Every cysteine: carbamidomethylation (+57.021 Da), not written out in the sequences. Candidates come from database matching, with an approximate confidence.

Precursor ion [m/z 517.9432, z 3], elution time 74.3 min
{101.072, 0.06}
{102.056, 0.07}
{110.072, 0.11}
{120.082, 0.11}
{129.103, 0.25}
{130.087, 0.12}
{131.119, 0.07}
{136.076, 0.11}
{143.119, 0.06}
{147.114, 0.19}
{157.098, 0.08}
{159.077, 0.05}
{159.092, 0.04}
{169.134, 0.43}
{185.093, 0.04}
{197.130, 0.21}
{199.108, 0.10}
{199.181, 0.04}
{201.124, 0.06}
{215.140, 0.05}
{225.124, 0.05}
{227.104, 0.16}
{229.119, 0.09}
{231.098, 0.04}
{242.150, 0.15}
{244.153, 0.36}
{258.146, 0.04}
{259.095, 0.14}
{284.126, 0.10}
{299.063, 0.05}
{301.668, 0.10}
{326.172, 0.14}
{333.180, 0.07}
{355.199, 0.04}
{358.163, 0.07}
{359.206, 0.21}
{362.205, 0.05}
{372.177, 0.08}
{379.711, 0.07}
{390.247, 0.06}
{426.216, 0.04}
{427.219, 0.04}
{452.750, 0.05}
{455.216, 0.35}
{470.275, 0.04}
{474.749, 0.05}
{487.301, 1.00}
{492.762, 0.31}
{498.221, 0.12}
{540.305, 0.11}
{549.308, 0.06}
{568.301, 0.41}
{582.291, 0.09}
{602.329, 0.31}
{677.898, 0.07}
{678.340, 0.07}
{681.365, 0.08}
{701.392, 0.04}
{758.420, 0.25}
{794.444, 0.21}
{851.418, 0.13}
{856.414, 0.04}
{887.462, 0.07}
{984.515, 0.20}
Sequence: PVEELPEGVDPSRK (confident, 99%)
Modified residues: none
Molecular formula: C67H110N18O24
Precursor mass error: +8.8 ppm
From protein: Villin-1 (VIL1, P09327)
Location: 776-789
Order not fixed by the main ion series: P1-V2, S12-R13
Fragment ions:
y_1	147.114
y_3	390.247
y_4	487.301
y_4(2+)	244.153
y_5	602.329
y_5(2+)	301.668
y_6	701.392
y_7	758.420
y_7(2+)	379.711
y_8	887.462
y_9	984.515
y_9(2+)	492.762
y_10(2+)	549.308
y_12(2+)	678.340
b_2	197.130
b_3	326.172
b_4	455.216
b_5	568.301
b_8	851.418
y_1-H2O	129.103
y_1-NH3	130.087
y_4-NH3	470.275
a_2	169.134
a_4	427.219
a_5	540.305
int GV	157.098
int PS	185.093
int PE-CO	199.108
int VE-CO	201.124
int PE	227.104
int VE	229.119
int EE-CO	231.098
int EE	259.095
int PEG	284.126
int VEE	358.163
int EEL	372.177
int PEGVD	498.221
imm(E)	102.056

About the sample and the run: Organism: Homo sapiens. Conditions of this sample: method: Q Exactive, LC-MS/MS. The proteins were cleaved with trypsin. Precursor fragmentation: HCD.